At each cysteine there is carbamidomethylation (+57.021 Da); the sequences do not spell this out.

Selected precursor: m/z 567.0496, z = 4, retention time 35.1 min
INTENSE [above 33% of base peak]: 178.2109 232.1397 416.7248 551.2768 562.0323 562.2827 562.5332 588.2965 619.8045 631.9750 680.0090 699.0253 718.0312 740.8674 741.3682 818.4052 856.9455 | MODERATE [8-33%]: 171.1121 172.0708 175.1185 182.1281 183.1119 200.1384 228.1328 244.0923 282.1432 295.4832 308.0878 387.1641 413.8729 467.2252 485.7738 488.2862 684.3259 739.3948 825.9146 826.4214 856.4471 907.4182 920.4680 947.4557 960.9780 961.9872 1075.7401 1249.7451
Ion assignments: 175.1185 is y1 +R | 232.1397 is y2 +G | 485.7738 is y9 2+ | 739.3948 is y13 2+ | 856.4471 is y15 2+ +YA | 920.4680 is y16 2+ +Q | 699.0253 is y19 3+ +GPT | 718.0312 is y20 3+ +G | 171.1121 is b2 +LG | 228.1328 is b3 +G | 387.1641 is y4-NH3 | 684.3259 is y7-NH3 | 961.9872 is y17-H2O 2+ | 200.1384 is a3 | 856.9455 is y15 2+ isotope
Match: LGGPTQYAHQLEIRPSLGDGR
Certainty: 90%
Mods: none
Molecular formula: C98H157N31O31
Theoretical neutral mass: 2264.1662 Da
Mass error: +1.4 ppm
Bonds covered: 9 of 20
Protein: Cobalamin biosynthesis protein CobD (cobD, A0R0A0)
Taxon: Mycolicibacterium smegmatis

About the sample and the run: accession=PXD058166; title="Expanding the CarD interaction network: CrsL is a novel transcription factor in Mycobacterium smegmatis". Species of origin: Mycolicibacterium smegmatis. Experimental condition: material: cells; genotype: ApeB-FLAG; treatment: anhydrotetracycline induction; dose: 10 ng/mL anhydrotetracycline; time: stationary phase (24 h); medium: Middlebrook 7H9 with 0.2% glycerol and 0.05% Tween 80; extract: anti-FLAG immunoprecipitation eluate. The proteins had been digested by trypsin. Fragment spectra were generated by HCD and measured on Orbitrap Fusion Lumos.